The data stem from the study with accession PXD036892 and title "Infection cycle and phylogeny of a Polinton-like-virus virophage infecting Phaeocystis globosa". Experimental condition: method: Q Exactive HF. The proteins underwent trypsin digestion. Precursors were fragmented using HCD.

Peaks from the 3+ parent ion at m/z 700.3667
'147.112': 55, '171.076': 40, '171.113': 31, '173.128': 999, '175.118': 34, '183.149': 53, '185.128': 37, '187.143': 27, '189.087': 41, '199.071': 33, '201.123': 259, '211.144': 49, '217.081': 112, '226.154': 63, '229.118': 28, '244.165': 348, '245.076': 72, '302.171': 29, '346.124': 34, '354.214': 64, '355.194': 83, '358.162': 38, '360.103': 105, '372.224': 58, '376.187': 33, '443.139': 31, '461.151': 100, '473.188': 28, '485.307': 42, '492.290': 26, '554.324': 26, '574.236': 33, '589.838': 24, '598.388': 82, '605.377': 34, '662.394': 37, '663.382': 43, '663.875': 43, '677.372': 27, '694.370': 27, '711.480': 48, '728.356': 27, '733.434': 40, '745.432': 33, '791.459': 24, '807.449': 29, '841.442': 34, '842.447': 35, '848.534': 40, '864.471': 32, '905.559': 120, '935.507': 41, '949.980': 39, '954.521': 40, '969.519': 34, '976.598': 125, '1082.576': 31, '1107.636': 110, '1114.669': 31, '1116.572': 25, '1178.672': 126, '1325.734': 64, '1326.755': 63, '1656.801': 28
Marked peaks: y(1) at 147.112, a(2) at 173.128, int. TD-28 at 189.087, int. TD-18 at 199.071, b(2) at 201.123, int. TD at 217.081, y(2)-18 at 226.154, int. DL at 229.118, y(2) at 244.165, int. DE at 245.076, b(3) at 302.171, int. TDE at 346.124, y(3)-18 at 354.214, y(3)-17 at 355.194, int. EDL at 358.162, int. DED at 360.103, y(3) at 372.224, int. DLF at 376.187, int. TDED at 461.151, int. DEDL at 473.188, y(4) at 485.307, y(10)^2 at 554.324, y(11)^2 at 589.838, y(5) at 598.388, y(12)^2 at 663.382, precursor-18^3 at 694.370, y(6) at 711.480, y(7) at 848.534, y(8) at 905.559, y(17)^2 at 949.980, y(9) at 976.598, y(10) at 1107.636, y(11) at 1178.672, y(12) at 1325.734
Putative peptide: SLTDEDLFAMAGHILIQPK, 0.99
Mods: none; Chemical formula: C94H151N23O29S; Bond coverage: 14 of 18; Neutral mass: 2098.078 Da; Order not fixed by the main ion series: S1-L2, D4-L7